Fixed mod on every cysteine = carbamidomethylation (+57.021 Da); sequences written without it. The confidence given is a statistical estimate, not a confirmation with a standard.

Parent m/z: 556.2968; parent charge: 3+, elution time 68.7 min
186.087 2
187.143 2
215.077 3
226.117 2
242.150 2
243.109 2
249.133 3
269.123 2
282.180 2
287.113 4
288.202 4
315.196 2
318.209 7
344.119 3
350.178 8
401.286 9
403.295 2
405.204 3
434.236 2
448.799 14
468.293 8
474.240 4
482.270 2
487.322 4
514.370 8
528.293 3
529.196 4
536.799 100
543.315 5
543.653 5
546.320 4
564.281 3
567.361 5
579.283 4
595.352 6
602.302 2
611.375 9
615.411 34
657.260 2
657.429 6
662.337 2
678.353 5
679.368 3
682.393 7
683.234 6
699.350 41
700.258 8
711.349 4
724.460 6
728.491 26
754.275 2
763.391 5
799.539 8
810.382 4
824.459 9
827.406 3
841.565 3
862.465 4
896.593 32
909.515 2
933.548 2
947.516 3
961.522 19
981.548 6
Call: (carb)-GNENANGAPAITLLIR
Confidence in the match: 0.99
Formula: C70H119N23O24 | Calculated mass: 1665.8798 Da | Source protein: FACT complex subunit SPT16 (SUPT16H, Q9Y5B9) | Protein positions: 93-108 | Observed mass: 1665.869 Da
Assignments:
y2+ 288.20
y3+ 401.29
y4+ 514.37
y5+ 615.41
y6+ 728.49
y7+ 799.54
y8+ 896.59
y8++ 448.80
b2+ 215.08
b3+ 344.12
b5+ 529.20
b7+ 700.26
b7-NH3+ 683.23
b8-NH3+ 754.28
internal GAP 226.12
internal ANG 243.11
internal PAI 282.18

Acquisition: Source organism: Homo sapiens. The sample: strain: BT-474; material: cultured breast cancer cells; extract: full proteome, hydrophilic strong anion exchange fractionation; fraction: 4. Protein digestion was performed with trypsin. Fragmentation mode: HCD.